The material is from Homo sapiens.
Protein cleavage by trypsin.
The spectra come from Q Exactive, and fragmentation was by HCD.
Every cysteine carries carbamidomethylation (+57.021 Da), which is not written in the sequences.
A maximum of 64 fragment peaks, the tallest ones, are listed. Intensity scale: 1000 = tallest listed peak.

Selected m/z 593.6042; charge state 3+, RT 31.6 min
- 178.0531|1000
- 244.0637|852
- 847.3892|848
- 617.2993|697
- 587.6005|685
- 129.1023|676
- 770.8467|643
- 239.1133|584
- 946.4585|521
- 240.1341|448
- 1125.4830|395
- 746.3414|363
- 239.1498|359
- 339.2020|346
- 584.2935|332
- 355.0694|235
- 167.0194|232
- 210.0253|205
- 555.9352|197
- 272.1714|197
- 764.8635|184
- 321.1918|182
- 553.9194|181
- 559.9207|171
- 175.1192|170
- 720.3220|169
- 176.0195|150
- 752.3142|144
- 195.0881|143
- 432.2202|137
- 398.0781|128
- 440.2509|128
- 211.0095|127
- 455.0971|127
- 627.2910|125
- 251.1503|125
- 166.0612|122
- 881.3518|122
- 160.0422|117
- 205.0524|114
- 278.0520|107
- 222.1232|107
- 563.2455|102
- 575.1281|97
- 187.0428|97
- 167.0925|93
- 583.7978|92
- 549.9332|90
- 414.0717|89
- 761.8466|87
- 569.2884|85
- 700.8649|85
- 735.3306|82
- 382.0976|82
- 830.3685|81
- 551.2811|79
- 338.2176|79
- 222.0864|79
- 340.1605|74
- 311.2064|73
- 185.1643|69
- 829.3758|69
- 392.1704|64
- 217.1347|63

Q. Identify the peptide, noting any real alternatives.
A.
#1 THTGEKPFECSICGR - 90%
#2 THTGEKPFECKECR - 10%

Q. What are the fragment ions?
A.
175.1192  y1
392.1704  y3
752.3142  y6
881.3518  y7
1125.4830  y9
563.2455  y9++
627.2910  y10++
720.3220  y12++
770.8467  y13++
559.9207  y14+++
239.1133  b2
340.1605  b3
761.8466  y13-H2O++
830.3685  y14-H2O++
587.6005  precursor-H2O+++